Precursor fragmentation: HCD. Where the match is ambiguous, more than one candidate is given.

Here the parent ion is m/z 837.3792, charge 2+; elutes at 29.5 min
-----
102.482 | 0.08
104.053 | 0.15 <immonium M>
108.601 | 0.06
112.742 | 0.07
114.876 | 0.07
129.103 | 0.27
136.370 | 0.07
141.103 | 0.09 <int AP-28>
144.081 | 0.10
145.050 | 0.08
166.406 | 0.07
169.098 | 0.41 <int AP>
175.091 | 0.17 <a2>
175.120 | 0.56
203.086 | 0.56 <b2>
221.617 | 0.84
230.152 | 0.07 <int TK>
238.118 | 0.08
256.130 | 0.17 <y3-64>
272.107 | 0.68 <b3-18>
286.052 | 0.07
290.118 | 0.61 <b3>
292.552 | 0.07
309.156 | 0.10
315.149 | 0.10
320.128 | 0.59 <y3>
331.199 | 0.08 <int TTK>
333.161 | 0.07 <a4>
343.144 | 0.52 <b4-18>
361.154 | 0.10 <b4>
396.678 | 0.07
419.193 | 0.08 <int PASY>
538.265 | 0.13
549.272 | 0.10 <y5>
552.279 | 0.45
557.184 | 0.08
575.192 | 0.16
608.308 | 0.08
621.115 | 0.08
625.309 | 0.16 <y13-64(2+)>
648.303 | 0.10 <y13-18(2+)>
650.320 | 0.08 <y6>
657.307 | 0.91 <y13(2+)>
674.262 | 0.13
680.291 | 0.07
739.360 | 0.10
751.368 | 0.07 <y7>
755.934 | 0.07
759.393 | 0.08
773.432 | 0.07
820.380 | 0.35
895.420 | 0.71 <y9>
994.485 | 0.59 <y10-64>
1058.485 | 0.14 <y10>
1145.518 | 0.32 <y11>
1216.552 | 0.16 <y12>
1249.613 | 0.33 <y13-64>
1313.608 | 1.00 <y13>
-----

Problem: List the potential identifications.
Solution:
#1 MASAPASYGSTTTKPM(ox)G (99%)

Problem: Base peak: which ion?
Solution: Assignment for m/z 1313.608: y13, i.e. the last 13 residues (PASYGSTTTKPMG), charge 1+.

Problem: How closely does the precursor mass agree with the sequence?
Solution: m/z (calc) = 837.3791; error = +0.1 ppm.

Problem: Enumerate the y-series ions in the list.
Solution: y3, y5, y6, y7, y9, y10, y11, y12 and y13.

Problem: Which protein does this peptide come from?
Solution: Sec1 family domain-containing protein 1 (SCFD1, Q8WVM8), residues 502 to 518.